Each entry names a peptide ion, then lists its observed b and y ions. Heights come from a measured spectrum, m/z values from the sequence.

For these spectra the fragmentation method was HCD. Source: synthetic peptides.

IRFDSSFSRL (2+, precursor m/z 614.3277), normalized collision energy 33
132.102 / 0.01 (y1)
270.192 / 0.03 (b2)
532.288 / 0.13 (b4)
548.780 / 0.07 (b9(2+))
557.786 / 1.00 (y9(2+))
609.336 / 0.02 (y5)
619.320 / 0.01 (b5)
696.367 / 0.15 (y6)
706.352 / 0.05 (b6)
811.394 / 0.05 (y7)
853.420 / 0.06 (b7)
940.452 / 0.04 (b8)
958.463 / 0.16 (y8)

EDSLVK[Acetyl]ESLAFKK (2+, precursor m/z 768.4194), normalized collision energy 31
147.113 / 0.10 (y1)
245.077 / 0.12 (b2)
275.208 / 0.16 (y2)
332.109 / 0.30 (b3)
422.276 / 0.16 (y3)
445.193 / 0.14 (b4)
493.313 / 0.17 (y4)
496.792 / 0.09 (y8(2+))
544.261 / 0.05 (b5)
546.327 / 0.16 (y9(2+))
602.869 / 0.08 (y10(2+))
606.397 / 0.06 (y5)
646.385 / 0.18 (y11(2+))
693.429 / 0.27 (y6)
703.898 / 0.03 (y12(2+))
714.367 / 0.03 (b6)
822.472 / 0.46 (y7)
843.409 / 0.01 (b7)
992.578 / 1.00 (y8)
1091.646 / 0.53 (y9)
1114.563 / 0.02 (b10)
1204.730 / 0.07 (y10)
1291.762 / 0.07 (y11)

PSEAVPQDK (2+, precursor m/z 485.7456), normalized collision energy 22
147.113 / 0.06 (y1)
185.092 / 0.32 (b2)
262.140 / 0.05 (y2)
314.135 / 0.18 (b3)
385.172 / 0.26 (b4)
437.219 / 0.02 (y8(2+))
484.240 / 0.55 (b5)
487.251 / 1.00 (y4)
586.320 / 0.18 (y5)
657.357 / 0.25 (y6)
709.352 / 0.02 (b7)
786.399 / 0.44 (y7)
824.378 / 0.04 (b8)
873.431 / 0.52 (y8)